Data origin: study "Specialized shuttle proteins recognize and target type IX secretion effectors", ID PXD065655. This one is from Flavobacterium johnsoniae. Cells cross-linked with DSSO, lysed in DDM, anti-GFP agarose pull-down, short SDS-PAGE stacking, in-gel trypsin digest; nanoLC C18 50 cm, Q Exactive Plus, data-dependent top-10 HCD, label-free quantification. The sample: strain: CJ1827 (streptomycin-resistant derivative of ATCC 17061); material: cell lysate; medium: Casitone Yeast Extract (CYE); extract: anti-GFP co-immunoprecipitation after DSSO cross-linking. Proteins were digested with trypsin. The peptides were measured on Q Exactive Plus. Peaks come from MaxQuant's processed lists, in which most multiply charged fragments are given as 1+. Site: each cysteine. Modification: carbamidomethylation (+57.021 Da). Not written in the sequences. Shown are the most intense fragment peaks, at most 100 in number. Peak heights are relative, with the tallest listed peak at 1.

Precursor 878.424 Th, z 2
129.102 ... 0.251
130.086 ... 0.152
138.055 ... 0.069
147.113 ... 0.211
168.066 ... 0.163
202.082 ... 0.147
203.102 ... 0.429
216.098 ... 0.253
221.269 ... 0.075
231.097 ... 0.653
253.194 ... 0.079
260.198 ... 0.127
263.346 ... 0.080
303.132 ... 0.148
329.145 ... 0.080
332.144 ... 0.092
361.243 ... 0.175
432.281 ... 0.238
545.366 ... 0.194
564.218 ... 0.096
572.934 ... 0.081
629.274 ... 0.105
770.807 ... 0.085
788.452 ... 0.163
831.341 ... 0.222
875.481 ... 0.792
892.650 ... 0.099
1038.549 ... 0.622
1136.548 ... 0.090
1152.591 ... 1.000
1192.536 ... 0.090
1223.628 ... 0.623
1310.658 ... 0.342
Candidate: TETNSANYSNELATIK
Probability: 99%
Modifications: none
Formula: C73H118N20O30
Share of listed intensity explained: 82%
Cleavages seen: 13 of 15
From protein: Ca-activated chloride channel family protein (SAMN05444388_102617, A0A1M5JNH1)
Protein positions: 605-620
Labelled peaks:
y1-H2O: 129.10
y1-NH3: 130.09
y1: 147.11
int NS: 202.08
a2: 203.10
int TN: 216.10
b2: 231.10
y2: 260.20
int TNS: 303.13
b3: 332.14
y3: 361.24
y4: 432.28
y5: 545.37
y7: 788.45
y8: 875.48
y9: 1038.55
y10: 1152.59
y11: 1223.63
y12: 1310.66